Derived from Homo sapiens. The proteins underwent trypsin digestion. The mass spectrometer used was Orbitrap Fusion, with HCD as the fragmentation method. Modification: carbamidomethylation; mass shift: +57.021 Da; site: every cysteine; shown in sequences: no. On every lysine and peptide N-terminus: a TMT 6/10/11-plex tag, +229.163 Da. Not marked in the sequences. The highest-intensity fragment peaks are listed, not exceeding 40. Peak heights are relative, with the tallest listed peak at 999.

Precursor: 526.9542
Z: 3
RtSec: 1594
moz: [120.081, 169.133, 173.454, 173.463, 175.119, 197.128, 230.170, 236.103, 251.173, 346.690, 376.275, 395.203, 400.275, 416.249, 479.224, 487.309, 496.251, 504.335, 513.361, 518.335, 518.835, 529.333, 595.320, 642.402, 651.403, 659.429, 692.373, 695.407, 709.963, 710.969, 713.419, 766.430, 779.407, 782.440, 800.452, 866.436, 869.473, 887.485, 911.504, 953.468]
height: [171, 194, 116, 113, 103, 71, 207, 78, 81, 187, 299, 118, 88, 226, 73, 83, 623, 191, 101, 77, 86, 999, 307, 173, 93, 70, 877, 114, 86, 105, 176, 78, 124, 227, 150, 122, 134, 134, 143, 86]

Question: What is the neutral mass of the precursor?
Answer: Taking the proton mass 1.00728 off the m/z and then multiplying by 3 gives 1577.841 Da.

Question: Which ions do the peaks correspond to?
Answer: 175.12 is y1 +R | 395.20 is y3 +GY | 496.25 is y4 +T | 595.32 is y5 +V | 692.37 is y6 +P | 346.69 is y6^2 | 779.41 is y7 +S | 866.44 is y8 +S | 953.47 is y9 +S | 416.25 is b1 +W | 529.33 is b2 +L | 713.42 is b4 +PS | 800.45 is b5 +S | 887.49 is b6 +S | 479.22 is y4-NH3 | 695.41 is b4-H2O | 782.44 is b5-H2O | 869.47 is b6-H2O | 169.13 is int(PV-CO) | 197.13 is int(PV) | 230.17 is whole tag

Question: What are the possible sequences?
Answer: WLPSSSPVTGYR
Assignment confidence: secure, 99%

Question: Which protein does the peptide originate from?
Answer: Fibronectin (FN1, P02751), residues 1653 to 1664.

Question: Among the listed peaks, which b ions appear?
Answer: b1, b2, b4, b5 and b6.

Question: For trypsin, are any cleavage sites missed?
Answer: No.

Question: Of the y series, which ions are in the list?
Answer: y1, y3, y4, y5, y6, y7, y8 and y9.